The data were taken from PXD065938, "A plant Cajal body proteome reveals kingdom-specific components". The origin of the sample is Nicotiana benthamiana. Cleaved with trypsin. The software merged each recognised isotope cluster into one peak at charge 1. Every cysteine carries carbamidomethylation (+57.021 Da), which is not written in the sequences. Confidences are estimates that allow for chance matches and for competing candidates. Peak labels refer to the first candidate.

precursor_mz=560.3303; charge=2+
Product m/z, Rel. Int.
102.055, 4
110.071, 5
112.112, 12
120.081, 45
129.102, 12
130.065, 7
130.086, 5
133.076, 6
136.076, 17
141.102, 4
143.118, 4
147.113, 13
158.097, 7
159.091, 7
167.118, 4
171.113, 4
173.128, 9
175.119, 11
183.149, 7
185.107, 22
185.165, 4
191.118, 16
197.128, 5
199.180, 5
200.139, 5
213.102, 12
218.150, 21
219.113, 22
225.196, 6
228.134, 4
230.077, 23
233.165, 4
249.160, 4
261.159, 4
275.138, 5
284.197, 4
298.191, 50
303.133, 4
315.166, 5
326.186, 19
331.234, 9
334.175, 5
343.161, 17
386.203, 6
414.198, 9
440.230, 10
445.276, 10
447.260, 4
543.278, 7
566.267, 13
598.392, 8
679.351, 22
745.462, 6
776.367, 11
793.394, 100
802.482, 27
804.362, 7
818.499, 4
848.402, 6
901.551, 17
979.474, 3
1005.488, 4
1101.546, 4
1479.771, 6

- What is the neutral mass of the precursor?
  1118.646 Da = 2 × (m/z − 1.00728).

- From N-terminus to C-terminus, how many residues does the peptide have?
  It contains 11 residues.

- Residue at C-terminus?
  Lysine (K).

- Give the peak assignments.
  - y1, 147.113
- y2, 218.150
- y3, 331.234
- y6, 598.392
- y7, 745.462
- y8, 802.482
- y9, 901.551
- b2, 219.113
- y1-H2O, 129.102
- y1-NH3, 130.086
- y2-H2O, 200.139
- a2, 191.118
- internal AVG, 228.134
- imm F, 120.081

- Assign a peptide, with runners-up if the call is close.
  FAVGFGPILAK (99%)

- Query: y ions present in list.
  y1, y2, y3, y6, y7, y8 and y9.

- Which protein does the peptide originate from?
  Uncharacterized protein LOC104214132 (LOC104214132, A0A1U7VAQ6, Nicotiana sylvestris), residues 121 to 131; it is shared, with other genes numbering 1.